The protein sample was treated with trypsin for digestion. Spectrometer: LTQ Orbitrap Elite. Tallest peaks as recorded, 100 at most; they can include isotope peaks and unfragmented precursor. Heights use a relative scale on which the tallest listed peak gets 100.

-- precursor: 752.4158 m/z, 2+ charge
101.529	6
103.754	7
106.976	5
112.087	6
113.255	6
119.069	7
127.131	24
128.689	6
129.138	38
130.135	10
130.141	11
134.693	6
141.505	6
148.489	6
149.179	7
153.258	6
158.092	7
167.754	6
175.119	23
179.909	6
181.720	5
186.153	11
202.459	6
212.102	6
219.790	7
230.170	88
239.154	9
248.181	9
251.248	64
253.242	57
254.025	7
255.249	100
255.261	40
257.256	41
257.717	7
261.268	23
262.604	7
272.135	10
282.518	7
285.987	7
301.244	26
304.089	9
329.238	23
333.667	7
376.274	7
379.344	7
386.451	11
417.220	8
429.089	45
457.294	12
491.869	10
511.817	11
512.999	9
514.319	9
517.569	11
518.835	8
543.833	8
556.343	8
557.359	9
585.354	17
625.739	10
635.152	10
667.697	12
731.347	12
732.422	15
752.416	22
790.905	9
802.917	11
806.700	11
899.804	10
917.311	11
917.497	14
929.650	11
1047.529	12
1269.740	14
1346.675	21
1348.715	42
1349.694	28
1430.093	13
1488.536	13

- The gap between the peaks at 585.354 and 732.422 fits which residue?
  The peaks are 147.068 apart, matching phenylalanine (F) with residue mass 147.068.

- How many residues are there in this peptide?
  13 amino acid residues.

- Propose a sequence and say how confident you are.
  [+229.1629]-VQGAFNALGGANR, 99%

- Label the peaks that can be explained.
  230.17: cleaved tag
129.14: reporter
301.24: a1
127.13: reporter
329.24: b1
175.12: y1
752.42: prec²⁺
585.35: b4
732.42: b5
917.50: b7
1047.53: y11
457.29: b2
130.14: reporter
272.14: y2-NH3
130.14: reporter
514.32: b3
557.36: a4
417.22: y4
158.09: y1-NH3
112.09: R-NH3 immonium

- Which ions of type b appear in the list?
  b1, b2, b3, b4, b5 and b7.